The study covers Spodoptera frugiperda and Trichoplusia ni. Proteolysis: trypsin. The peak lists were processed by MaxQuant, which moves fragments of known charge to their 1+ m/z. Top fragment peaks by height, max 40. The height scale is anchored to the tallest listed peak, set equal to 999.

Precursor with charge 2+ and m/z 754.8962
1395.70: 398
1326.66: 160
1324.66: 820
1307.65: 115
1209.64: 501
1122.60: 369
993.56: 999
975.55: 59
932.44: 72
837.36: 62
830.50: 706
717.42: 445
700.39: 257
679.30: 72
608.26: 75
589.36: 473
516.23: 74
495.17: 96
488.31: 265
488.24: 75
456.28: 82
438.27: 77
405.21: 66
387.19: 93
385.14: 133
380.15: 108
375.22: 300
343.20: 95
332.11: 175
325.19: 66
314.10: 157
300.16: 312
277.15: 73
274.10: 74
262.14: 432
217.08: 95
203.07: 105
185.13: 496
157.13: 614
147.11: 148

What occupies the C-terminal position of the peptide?
Lysine, i.e. K.

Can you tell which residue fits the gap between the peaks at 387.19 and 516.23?
The distance between the peaks is 129.04, which fits the residue mass of glutamate (E), 129.04.

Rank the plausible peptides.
{"LADSEYLQTLIDK": "high, 99%"}

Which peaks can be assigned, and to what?
147.11 y1, 157.13 a2, 185.13 b2, 203.07 int DS, 217.08 int SE, 262.14 y2, 274.10 int ADS, 277.15 int YL, 300.16 b3, 314.10 int DSE-H2O, 325.19 int LQT-H2O, 332.11 int DSE, 343.20 int LQT, 375.22 y3, 380.15 int SEY, 387.19 b4, 405.21 int YLQ, 456.28 int LQTL, 488.31 y4, 495.17 int DSEY, 516.23 b5, 589.36 y5, 679.30 b6, 700.39 y6-NH3, 717.42 y6, 830.50 y7, 975.55 y8-H2O, 993.56 y8, 1122.60 y9, 1209.64 y10, 1324.66 y11, 1395.70 y12

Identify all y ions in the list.
y1, y2, y3, y4, y5, y6, y7, y8, y9, y10, y11 and y12.

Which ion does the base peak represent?
You are looking at y8 at m/z 993.56, which corresponds to the last 8 residues (YLQTLIDK), charge 1+.

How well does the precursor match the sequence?
We calculate m/z 754.8958, so the error is +0.6 ppm.

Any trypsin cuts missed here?
No missed sites.